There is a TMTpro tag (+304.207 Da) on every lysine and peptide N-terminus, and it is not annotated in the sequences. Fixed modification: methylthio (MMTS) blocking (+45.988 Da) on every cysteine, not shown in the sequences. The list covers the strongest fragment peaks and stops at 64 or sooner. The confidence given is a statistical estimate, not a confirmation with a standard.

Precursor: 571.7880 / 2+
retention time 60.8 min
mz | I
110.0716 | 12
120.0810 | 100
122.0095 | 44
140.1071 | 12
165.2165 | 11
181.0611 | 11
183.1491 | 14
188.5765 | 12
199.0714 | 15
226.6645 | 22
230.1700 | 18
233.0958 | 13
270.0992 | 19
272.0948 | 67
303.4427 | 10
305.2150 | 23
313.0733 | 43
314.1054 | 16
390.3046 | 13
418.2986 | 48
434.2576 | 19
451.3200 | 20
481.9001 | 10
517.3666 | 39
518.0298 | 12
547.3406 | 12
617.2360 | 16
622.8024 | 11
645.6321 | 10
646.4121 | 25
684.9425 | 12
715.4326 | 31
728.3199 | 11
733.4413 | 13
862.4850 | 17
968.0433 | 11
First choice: LVESECL
Reliability: very likely
Modified residues: only the fixed ones; Chemical formula: C42[13C]7H84N8[15N]2O16S2; Calculated mass: 1141.5684 Da; Explained intensity: 26%; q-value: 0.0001; Species: Homo sapiens; Residues whose order the peaks leave open: C6-L7
Fragment annotation: 305.2150 cleaved tag, 390.3046 a1, 418.2986 b1, 517.3666 b2, 646.4121 b3, 715.4326 b4-H2O, 733.4413 b4, 862.4850 b5

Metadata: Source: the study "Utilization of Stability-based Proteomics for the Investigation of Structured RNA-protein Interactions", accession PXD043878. Material from Homo sapiens was analysed. Experimental condition: strain: LNCaP; material: nuclear lysate. Proteolysis was carried out with trypsin. Data were collected with HCD fragmentation on Orbitrap Exploris 480.